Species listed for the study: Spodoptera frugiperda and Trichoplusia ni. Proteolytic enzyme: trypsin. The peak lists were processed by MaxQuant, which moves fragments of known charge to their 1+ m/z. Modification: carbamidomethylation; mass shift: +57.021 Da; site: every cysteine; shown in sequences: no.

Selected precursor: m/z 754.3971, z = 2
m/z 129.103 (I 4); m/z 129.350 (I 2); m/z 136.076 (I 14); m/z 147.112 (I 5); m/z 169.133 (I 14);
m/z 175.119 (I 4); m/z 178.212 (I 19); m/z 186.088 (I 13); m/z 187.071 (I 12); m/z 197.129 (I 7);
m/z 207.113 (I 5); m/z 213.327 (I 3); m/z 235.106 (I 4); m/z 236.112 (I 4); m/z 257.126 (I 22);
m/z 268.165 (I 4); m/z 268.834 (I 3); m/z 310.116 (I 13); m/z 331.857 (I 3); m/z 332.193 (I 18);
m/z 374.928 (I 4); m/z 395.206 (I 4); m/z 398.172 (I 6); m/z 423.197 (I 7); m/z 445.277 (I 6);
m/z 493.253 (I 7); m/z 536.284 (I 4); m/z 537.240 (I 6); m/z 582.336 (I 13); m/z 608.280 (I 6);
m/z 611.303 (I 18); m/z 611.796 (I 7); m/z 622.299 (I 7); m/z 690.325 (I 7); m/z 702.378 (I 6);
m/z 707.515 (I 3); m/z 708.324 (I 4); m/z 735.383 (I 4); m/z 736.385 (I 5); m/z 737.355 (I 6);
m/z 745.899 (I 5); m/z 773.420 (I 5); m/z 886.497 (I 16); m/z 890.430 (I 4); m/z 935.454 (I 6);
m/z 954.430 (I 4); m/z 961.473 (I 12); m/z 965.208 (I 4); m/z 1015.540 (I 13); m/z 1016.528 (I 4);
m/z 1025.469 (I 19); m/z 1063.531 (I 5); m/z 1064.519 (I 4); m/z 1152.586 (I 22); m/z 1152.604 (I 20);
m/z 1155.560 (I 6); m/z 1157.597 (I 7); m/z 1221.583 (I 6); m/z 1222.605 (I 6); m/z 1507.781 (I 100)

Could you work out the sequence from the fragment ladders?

Precursor m/z 754.3971 at 2+ works out to 1506.780 Da neutral mass.

y series, read from the C-terminus, starting from water plus a proton (19.018):
y1 147.112: +128.094 = K
y3 332.193: +185.081 = a gap consistent with A + N, or G + Q
y4 445.277: +113.084 = L/I
y6 702.378: +257.101 = a gap consistent with A + W, or C(+57.02) + P, or E + Q
y7 773.420: +71.042 = A
y8 886.497: +113.077 = L/I
y9 1015.540: +129.043 = E
y10 1152.604: +137.064 = H
MH+ exceeds the last y ion by 355.18, corresponding to unidentified residues

b series read N-terminus first; origin at a proton (1.007):
b2 186.088: +185.081 = a gap consistent with A + N, or G + Q
b3 257.126: +71.038 = A
b5 493.253: +236.127 = a gap consistent with H + V
b6 622.299: +129.046 = E
b7 735.383: +113.084 = L/I
b9 935.454: +200.071 = a gap consistent with A + E
b10 1063.531: +128.077 = Q

Given the precursor mass, the b ion at 257.126 and the y ion at 1152.604 break bonds that are 99.06 apart: V
Given the precursor mass, the b ion at 935.454 and the y ion at 702.378 break bonds that are 129.04 apart: E

These singly charged ions give only part of the sequence: [gap 185.081]AVHELAEQL[gap 185.081]K. L stands for leucine or isoleucine, which have the same mass.

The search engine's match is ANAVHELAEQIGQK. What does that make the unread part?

AN weighs 185.080, for the gap of 185.081.
GQ weighs 185.080, for the gap of 185.081.
Peptide mass: 1506.779 Da (calculated).

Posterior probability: 99%
Peak labels: [(147.112, "y1 +K"), (332.193, "y3 +GQ"), (445.277, "y4 +I"), (702.378, "y6 +EQ"), (773.420, "y7 +A"), (886.497, "y8 +L"), (1015.540, "y9 +E"), (1152.604, "y10 +H"), (186.088, "b2 +AN"), (257.126, "b3 +A"), (493.253, "b5 +VH"), (622.299, "b6 +E"), (735.383, "b7 +L"), (935.454, "b9 +AE"), (1063.531, "b10 +Q"), (129.103, "y1-H2O"), (395.206, "b8-NH3^2"), (1507.781, "precursor")]